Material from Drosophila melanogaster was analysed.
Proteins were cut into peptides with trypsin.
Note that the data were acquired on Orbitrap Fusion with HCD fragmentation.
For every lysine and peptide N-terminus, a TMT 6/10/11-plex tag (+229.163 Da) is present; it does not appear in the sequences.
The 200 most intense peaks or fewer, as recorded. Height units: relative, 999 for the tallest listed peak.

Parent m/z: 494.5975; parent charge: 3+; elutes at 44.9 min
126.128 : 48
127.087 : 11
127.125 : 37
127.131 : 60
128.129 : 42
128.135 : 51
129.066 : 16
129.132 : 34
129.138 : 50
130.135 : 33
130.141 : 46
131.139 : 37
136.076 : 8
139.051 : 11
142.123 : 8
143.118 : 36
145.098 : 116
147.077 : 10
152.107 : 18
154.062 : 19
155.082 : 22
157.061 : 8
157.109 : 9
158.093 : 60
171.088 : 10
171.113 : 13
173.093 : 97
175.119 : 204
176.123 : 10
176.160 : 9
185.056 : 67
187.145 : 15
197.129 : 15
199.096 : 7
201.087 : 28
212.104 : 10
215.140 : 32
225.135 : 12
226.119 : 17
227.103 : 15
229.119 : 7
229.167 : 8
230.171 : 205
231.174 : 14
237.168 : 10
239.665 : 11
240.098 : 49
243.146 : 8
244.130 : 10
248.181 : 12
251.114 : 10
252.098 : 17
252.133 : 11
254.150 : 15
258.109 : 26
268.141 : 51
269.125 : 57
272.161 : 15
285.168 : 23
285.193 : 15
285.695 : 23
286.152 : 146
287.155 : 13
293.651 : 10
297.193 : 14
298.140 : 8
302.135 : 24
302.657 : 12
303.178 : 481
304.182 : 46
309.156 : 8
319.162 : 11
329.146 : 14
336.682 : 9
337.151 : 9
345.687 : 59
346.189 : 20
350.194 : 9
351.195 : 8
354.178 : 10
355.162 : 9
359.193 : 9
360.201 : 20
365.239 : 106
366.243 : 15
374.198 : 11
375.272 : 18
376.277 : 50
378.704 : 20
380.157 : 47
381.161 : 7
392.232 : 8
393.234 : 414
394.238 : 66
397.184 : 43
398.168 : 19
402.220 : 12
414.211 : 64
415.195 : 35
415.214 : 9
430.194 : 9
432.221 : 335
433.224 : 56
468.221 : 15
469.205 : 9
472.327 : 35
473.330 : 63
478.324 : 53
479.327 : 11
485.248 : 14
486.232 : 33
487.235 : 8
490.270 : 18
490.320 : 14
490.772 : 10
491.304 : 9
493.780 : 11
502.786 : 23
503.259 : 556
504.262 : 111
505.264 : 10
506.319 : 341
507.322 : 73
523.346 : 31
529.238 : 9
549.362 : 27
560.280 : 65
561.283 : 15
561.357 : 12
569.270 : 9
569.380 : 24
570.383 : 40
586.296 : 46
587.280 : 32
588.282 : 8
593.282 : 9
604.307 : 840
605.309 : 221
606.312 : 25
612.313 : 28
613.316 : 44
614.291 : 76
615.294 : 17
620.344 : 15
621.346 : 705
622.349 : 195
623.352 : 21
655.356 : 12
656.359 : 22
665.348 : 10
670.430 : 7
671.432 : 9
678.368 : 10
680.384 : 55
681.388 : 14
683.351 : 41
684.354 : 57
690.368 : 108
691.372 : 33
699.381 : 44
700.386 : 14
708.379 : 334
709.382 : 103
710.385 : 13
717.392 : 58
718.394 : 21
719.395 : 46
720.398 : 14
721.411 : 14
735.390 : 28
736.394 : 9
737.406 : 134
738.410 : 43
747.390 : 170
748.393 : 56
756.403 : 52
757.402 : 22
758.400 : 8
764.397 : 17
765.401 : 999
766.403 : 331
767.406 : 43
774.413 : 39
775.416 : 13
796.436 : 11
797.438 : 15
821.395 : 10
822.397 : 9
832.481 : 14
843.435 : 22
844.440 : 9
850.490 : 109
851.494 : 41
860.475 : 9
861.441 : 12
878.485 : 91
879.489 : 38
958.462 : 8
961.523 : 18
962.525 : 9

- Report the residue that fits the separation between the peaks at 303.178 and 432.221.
  Spacing 129.043 -> glutamate (E), residue mass 129.043.

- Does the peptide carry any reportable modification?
  No reportable modification.

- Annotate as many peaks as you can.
  - y1, 175.12
- y2, 303.18
- y3, 432.22
- y4, 503.26
- y4²⁺, 252.13
- y5, 604.31
- y5²⁺, 302.66
- y6, 717.39
- y7, 774.41
- y8, 861.44
- b1, 393.23
- b2, 506.32
- b3, 621.35
- b4, 708.38
- b5, 765.40
- b6, 878.49
- y1-H2O, 157.11
- y1-NH3, 158.09
- y2-H2O, 285.17
- y2-NH3, 286.15
- y3-H2O, 414.21
- y3-NH3, 415.20
- y4-H2O, 485.25
- y4-NH3, 486.23
- y5-H2O, 586.30
- y5-NH3, 587.28
- y5-H2O²⁺, 293.65
- y6-H2O, 699.38
- y6-H2O²⁺, 350.19
- y7-H2O, 756.40
- y7-H2O²⁺, 378.70
- y8-H2O, 843.44
- y9-H2O, 958.46
- b4-H2O, 690.37
- b5-H2O, 747.39
- b6-H2O, 860.48
- b7-H2O, 961.52
- a1, 365.24
- a2, 478.32
- a4, 680.38
- a5, 737.41
- a6, 850.49
- int. GL-CO, 143.12
- int. TA-CO, 145.10
- int. TA-H2O, 155.08
- int. GL, 171.11
- int. TA, 173.09
- int. LT-CO, 187.15
- int. LT-H2O, 197.13
- int. AE, 201.09
- int. LT, 215.14
- int. LD, 229.12
- int. EQ-H2O, 240.10
- int. GLT-H2O, 254.15
- int. EQ, 258.11
- int. GLT, 272.16
- int. TAE, 302.14
- int. AEQ, 329.15
- int. SGLT, 359.19
- int. TAEQ, 430.19
- Y immonium, 136.08
- whole tag, 230.17
- reporter ion, 126.13
- reporter ion, 127.13
- reporter ion, 127.13
- reporter ion, 128.13
- reporter ion, 128.14
- reporter ion, 129.13
- reporter ion, 129.14
- reporter ion, 130.14
- reporter ion, 130.14
- reporter ion, 131.14
- y1 M+1, 176.12
- whole tag M+1, 231.17
- y2-NH3 M+1, 287.16
- y2 M+1, 304.18
- a1 M+1, 366.24
- b1 M+1, 394.24
- y3-H2O M+1, 415.21
- y3 M+1, 433.22
- a2 M+1, 479.33
- y4-NH3 M+1, 487.24
- y4 M+1, 504.26
- y4 M+2, 505.26
- b2 M+1, 507.32
- y5-NH3 M+1, 588.28
- y5 M+1, 605.31
- y5 M+2, 606.31
- b3 M+1, 622.35
- b3 M+2, 623.35
- a4 M+1, 681.39
- b4-H2O M+1, 691.37
- y6-H2O M+1, 700.39
- b4 M+1, 709.38
- b4 M+2, 710.39
- y6 M+1, 718.39
- a5 M+1, 738.41
- b5-H2O M+1, 748.39
- y7-H2O M+1, 757.40
- y7-H2O M+2, 758.40
- b5 M+1, 766.40
- b5 M+2, 767.41
- y7 M+1, 775.42
- y8-H2O M+1, 844.44
- a6 M+1, 851.49
- b6 M+1, 879.49
- b7-H2O M+1, 962.53

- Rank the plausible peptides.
  YLDSGLTAEQR
Estimated probability: 99%

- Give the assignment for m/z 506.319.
  Ion: b2. m/z: 506.319. Corresponds to the first 2 residues (YL), charge 1+.